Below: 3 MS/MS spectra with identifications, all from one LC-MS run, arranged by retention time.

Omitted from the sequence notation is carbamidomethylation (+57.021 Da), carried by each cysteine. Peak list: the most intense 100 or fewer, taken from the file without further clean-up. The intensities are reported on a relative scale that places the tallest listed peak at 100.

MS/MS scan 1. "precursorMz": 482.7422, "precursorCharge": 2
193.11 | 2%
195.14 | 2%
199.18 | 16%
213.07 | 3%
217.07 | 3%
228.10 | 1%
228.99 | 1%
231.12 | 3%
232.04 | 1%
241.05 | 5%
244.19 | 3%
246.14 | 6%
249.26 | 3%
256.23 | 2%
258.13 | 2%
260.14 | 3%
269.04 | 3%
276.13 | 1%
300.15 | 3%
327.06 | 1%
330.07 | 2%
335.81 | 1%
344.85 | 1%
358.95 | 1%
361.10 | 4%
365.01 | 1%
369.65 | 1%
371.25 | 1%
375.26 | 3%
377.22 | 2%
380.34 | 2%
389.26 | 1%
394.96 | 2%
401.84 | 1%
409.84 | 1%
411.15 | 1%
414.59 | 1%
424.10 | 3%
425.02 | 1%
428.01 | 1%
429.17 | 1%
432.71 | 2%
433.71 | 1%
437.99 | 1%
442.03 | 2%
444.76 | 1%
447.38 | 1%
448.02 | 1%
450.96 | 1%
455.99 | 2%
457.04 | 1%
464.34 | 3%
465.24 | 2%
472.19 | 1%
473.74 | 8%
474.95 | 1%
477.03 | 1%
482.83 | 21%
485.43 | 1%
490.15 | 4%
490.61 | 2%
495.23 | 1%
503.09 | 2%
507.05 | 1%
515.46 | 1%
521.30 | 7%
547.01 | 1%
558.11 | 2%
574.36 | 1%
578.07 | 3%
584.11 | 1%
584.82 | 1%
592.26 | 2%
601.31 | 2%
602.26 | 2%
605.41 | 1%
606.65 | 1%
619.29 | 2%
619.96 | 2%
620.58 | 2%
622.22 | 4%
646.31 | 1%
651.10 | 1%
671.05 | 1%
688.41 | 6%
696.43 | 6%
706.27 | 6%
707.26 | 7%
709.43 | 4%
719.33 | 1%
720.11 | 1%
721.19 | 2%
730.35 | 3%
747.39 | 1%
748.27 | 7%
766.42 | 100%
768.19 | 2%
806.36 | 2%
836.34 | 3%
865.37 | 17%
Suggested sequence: VVGSTCDVK
Reliability: 0.99
Next best: none
Explained peaks:
ion	m/z
y7	766.42
y8	865.37
b2	199.18
y4	521.30
y7-H2O	748.27
y2	246.14
y5	622.22
y6	709.43
y3	361.10

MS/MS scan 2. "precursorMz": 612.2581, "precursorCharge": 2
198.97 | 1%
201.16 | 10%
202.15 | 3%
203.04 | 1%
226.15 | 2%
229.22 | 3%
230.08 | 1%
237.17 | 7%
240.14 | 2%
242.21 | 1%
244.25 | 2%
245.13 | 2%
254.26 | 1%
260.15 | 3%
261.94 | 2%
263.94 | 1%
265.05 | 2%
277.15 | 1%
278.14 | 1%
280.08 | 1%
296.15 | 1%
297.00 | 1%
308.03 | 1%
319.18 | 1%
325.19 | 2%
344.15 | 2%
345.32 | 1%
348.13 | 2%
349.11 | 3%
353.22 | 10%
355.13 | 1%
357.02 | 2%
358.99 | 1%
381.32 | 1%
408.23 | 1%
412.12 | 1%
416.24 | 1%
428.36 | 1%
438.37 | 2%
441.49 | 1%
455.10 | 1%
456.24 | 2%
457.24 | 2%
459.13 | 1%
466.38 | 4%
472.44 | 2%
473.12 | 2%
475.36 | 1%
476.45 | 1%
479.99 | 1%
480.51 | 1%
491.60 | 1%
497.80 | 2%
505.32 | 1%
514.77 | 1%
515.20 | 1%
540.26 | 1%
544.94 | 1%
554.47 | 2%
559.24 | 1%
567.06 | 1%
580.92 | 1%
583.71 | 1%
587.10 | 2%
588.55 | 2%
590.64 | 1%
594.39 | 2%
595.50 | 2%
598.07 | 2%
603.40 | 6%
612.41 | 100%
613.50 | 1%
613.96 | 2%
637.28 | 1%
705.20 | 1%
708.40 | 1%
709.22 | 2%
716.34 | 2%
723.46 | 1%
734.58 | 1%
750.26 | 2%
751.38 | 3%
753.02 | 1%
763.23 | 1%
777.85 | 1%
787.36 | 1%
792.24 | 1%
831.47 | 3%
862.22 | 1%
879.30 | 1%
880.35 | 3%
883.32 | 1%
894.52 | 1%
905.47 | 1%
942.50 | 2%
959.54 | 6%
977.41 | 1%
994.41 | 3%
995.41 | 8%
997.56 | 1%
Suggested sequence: DLDEYMHGDK with an M+1 precursor
Reliability: 0.99
Next best: none
Explained peaks:
ion	m/z
a2	201.16
y8	994.41
b2	229.22
y6	750.26
y4	456.24
b3	344.15
b4	473.12
y3	319.18
y7	879.30
b4-H2O	455.10

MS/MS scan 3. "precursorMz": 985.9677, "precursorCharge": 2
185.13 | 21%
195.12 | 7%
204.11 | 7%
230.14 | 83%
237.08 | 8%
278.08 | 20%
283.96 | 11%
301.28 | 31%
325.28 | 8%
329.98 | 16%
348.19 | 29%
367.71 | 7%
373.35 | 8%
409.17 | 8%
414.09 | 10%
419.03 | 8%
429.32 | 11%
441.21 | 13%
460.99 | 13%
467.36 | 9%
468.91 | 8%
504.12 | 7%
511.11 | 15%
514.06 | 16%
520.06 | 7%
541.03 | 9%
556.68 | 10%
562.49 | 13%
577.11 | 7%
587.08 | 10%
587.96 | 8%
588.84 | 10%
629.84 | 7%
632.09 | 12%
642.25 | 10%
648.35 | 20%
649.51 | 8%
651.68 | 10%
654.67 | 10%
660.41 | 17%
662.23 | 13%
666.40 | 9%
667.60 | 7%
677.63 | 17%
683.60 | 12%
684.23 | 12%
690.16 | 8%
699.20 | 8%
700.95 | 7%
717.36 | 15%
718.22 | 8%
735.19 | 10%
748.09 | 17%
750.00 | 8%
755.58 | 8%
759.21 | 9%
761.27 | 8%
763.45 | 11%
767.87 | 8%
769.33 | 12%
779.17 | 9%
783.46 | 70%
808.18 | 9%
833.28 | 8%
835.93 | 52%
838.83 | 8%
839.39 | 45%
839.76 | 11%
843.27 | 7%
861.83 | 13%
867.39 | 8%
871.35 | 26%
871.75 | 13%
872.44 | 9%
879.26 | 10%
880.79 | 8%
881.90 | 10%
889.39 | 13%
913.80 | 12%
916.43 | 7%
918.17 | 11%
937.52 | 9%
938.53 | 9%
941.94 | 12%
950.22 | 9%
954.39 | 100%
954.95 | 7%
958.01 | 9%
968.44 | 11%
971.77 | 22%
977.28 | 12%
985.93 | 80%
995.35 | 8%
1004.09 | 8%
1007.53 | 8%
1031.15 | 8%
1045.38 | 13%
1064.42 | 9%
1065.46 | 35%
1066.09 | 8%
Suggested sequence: TQAPSYLQQN(deam)GVQNYMK
Reliability: 0.90
Next best: TQAPSYLQQNGVQN(deam)YMK - 0.05
The fragments leave the site open.
Explained peaks for the first candidate:
ion	m/z
y8	954.39
b2	230.14
y14^2	835.93
y7	839.39
y9-NH3	1065.46
b3	301.28
b8-H2O or y15^2	871.35
b6	648.35
y2	278.08
y3	441.21
b8	889.39
b7	761.27
b6+i	649.51

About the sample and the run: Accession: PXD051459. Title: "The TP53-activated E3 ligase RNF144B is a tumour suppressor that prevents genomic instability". Sample species: Mus musculus. Recorded for this sample: material: oncogene-expressing (E1A, HRas G12V) mouse embryonic fibroblasts; genotype: control shRNA (Renilla); medium: DMEM with 10% FBS. Digestion enzyme: trypsin. Fragment spectra were generated by HCD and measured on Orbitrap Eclipse. Low-resolution MS/MS; allow 0.5 m/z on fragment masses.